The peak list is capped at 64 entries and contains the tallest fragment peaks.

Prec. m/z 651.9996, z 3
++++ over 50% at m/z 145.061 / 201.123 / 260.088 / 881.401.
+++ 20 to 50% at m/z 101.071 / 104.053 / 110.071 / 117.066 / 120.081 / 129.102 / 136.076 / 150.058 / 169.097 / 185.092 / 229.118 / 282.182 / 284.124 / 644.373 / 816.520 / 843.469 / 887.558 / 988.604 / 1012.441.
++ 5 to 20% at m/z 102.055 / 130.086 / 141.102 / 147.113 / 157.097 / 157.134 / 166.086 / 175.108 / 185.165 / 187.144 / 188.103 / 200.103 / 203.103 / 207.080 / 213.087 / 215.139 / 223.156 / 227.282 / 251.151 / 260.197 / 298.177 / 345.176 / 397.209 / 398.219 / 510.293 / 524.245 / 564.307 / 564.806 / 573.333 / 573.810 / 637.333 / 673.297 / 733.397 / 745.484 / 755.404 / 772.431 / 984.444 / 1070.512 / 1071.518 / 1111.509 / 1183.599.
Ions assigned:
mz,ion
881.401,b7+
110.071,immonium H
1012.441,b8+
129.102,a1+
104.053,immonium M
644.373,y6+
843.469,y8+
101.071,immonium Q
130.086,y1-NH3+
772.431,y7+
147.113,y1+
1111.509,b9+
637.333,b5+
524.245,b4+
755.404,y7-NH3+
102.055,immonium E
573.333,y5+
157.097,b1+
984.444,a8+
260.197,y2+
Peptide candidates: {"(carb)-IETHLEDMVAQANAQLK": 0.85}
Modifications: carbamylation on the N-terminus
Elemental formula: C82H136N24O29S
Theoretical neutral mass: 1952.9626 Da
Matched intensity: 32%
Bond coverage: 11 of 16
Neutral mass: 1952.977 Da
Order not fixed by the main ion series: E2-H4, E6-D7, N13-Q15

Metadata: Proteins were proteolysed with trypsin. Method used for fragmentation: HCD.